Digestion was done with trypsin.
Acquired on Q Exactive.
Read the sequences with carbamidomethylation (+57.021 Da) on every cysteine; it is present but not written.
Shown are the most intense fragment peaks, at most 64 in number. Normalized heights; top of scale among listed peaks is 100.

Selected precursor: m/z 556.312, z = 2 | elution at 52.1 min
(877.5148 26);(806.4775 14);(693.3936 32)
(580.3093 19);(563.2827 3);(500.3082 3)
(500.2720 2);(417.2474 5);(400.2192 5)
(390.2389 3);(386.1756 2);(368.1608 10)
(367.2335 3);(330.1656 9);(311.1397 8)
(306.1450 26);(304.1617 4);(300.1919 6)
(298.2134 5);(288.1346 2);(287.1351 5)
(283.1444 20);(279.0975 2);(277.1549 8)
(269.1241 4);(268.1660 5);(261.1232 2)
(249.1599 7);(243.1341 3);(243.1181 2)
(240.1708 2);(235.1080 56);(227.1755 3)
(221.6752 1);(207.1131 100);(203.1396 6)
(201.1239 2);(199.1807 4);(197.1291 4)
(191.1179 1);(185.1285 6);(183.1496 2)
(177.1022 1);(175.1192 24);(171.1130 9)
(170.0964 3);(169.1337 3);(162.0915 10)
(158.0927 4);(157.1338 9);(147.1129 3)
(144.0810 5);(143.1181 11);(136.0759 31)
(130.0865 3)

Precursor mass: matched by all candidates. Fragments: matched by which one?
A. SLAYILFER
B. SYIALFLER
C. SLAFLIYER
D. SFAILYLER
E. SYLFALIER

Answer: D, SFAILYLER. Matched ions (b and y): 3 for A, 3 for B, 5 for C, 9 for D and 3 for E.

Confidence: 0.99
Ions assigned:
| m/z | ion |
|---|---|
| 207.1131 | a2 |
| 235.1080 | b2 |
| 693.3936 | y5 |
| 136.0759 | Y immonium |
| 306.1450 | b3 |
| 877.5148 | y7 |
| 175.1192 | y1 |
| 580.3093 | y4 |
| 806.4775 | y6 |
| 157.1338 | int(AI-CO) |
| 277.1549 | int(LY) |
| 249.1599 | int(LY-CO) |
| 185.1285 | int(AI) |
| 400.2192 | y3-NH3 |
| 417.2474 | y3 |
| 298.2134 | int(AIL) |
| 287.1351 | y2-NH3 |
| 304.1617 | y2 |
| 158.0927 | y1-NH3 |
| 199.1807 | int(IL-CO) |
| 243.1341 | int(LE) |
| 227.1755 | int(IL) |
| 563.2827 | y4-NH3 |
| 390.2389 | int(ILY) |
| 288.1346 | b3-H2O |